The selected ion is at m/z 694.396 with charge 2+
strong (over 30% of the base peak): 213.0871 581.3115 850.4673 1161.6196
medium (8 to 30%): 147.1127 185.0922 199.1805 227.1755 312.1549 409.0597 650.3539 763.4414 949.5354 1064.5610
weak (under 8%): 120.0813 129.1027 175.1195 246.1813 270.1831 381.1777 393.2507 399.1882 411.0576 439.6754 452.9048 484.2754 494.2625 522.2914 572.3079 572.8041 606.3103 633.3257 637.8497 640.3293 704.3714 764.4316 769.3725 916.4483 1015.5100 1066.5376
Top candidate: LLPDVSLQEFVK
Confidence: 0.99
Runners-up: none close
Calculated mass: 1386.7759 Da | Bonds covered: 11 of 11 | Protein: 26S proteasome non-ATPase regulatory subunit 7 (PSMD7, P51665) | Protein positions: 236-247 | Species: Homo sapiens | Precursor neutral mass: 1386.777 Da
Peak assignments: F immonium at 120.0813; y1-H2O at 129.1027; y1 at 147.1127; int(PD-CO) at 185.0922; a2 at 199.1805; int(PD) at 213.0871; b2 at 227.1755; y2 at 246.1813; int(PDV) at 312.1549; y3 at 393.2507; int(PDVS) at 399.1882; y4 at 522.2914; y10-H2O^2+ at 572.3079; y10-NH3^2+ at 572.8041; y10^2+ at 581.3115; y5-NH3 at 633.3257; y11^2+ at 637.8497; int(PDVSLQ) at 640.3293; y5 at 650.3539; y6 at 763.4414; y7 at 850.4673; y8 at 949.5354; y9 at 1064.5610; y10 at 1161.6196

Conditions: Species of origin: Homo sapiens. Fragmentation = HCD.